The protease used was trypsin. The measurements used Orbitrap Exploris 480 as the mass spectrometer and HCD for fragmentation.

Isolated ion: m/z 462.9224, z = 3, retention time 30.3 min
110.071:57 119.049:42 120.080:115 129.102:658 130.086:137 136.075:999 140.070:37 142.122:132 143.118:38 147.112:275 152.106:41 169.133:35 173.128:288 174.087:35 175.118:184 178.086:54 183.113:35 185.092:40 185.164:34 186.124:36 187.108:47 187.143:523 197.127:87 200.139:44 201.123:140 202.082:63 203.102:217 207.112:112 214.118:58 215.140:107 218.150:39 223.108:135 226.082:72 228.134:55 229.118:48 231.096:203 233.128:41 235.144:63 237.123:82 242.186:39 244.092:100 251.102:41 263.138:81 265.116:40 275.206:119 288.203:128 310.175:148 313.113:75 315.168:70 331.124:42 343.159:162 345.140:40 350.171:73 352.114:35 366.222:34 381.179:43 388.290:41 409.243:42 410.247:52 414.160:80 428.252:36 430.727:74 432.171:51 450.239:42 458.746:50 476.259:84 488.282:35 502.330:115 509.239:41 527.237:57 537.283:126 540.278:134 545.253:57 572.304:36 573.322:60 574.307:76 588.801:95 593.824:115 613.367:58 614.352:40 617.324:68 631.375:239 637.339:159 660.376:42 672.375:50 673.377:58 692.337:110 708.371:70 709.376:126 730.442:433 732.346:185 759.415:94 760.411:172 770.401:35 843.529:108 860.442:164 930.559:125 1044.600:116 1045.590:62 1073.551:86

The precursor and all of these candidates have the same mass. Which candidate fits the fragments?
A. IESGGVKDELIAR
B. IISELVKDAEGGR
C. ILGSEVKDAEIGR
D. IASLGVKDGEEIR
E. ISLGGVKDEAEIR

The answer is E. b and y ions with a match: 2 for A, 4 for B, 2 for C, 3 for D and 14 for E.

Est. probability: 99%
Ions assigned: 175.118 (y1), 288.203 (y2), 488.282 (y4), 617.324 (y5), 732.346 (y6), 860.442 (y7), 430.727 (y7(2+)), 1073.551 (y10), 537.283 (y10(2+)), 593.824 (y11(2+)), 637.339 (y12(2+)), 201.123 (b2), 428.252 (b5), 450.239 (b9(2+)), 183.113 (b2-H2O), 173.128 (a2)
Another precursor seems to contribute: ITENSIVENLKK (3+), giving 147.112 (y1), 215.140 (b2), 275.206 (y2), 388.290 (y3), 502.330 (y4), 545.253 (b5), 631.375 (y5), 730.442 (y6), 843.529 (y7), 930.559 (y8), 1044.600 (y9)